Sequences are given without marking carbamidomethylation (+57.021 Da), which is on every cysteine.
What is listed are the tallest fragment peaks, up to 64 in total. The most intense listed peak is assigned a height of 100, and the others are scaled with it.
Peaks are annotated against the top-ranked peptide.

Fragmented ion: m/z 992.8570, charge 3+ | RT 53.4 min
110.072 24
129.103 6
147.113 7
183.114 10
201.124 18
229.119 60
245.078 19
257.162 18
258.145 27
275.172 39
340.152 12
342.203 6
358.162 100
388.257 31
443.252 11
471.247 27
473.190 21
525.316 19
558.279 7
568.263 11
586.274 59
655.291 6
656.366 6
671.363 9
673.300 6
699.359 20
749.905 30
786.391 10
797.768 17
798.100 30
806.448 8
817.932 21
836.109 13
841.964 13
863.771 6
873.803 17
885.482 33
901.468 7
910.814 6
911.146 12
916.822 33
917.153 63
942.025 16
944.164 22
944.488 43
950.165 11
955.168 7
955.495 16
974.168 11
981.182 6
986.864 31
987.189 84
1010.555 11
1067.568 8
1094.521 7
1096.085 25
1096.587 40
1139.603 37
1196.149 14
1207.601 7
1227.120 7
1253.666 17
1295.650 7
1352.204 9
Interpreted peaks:
147.11  y1+ +K
275.17  y2+ +Q
388.26  y3+ +L
525.32  y4+ +H
749.91  y13++
806.45  y14++ +I
841.96  y15++ +A
885.48  y16++ +S
942.03  y17++ +L
1010.56  y18++ +H
1067.57  y19++ +N
1096.09  y20++ +G
1139.60  y21++ +S
1196.15  y22++ +L
1253.67  y23++ +D
873.80  y24+++ +L
916.82  y25+++ +E
229.12  b2+ +LD
358.16  b3+ +E
471.25  b4+ +L
586.27  b5+ +D
699.36  b6+ +L
786.39  b7+ +S
1094.52  b10+ +GNH
1207.60  b11+ +L
817.93  b15++
129.10  y1-H2O+
257.16  y2-H2O+
258.15  y2-NH3+
340.15  b3-H2O+
568.26  b5-H2O+
201.12  a2+
443.25  a4+
558.28  a5+
671.36  a6+
245.08  int(DE)
342.20  int(LDL)
473.19  int(DELD)
110.07  imm H
917.15  y25+++ 13C
1096.59  y20++ 13C
Proposed peptide: LDELDLSGNHLSAIRPGSFQGLMHLQK (99%)
Modified residues: none | Formula: C130H210N38O40S | Calculated monoisotopic mass: 2975.5287 Da | Precursor mass error: +6.9 ppm | Protein: Leucine-rich repeat-containing protein 4C (LRRC4C, Q9HCJ2) | Order not fixed by the main ion series: L1-D2, P16-M23

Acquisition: Biological source: Homo sapiens. Proteolysis: trypsin. Fragmented by HCD.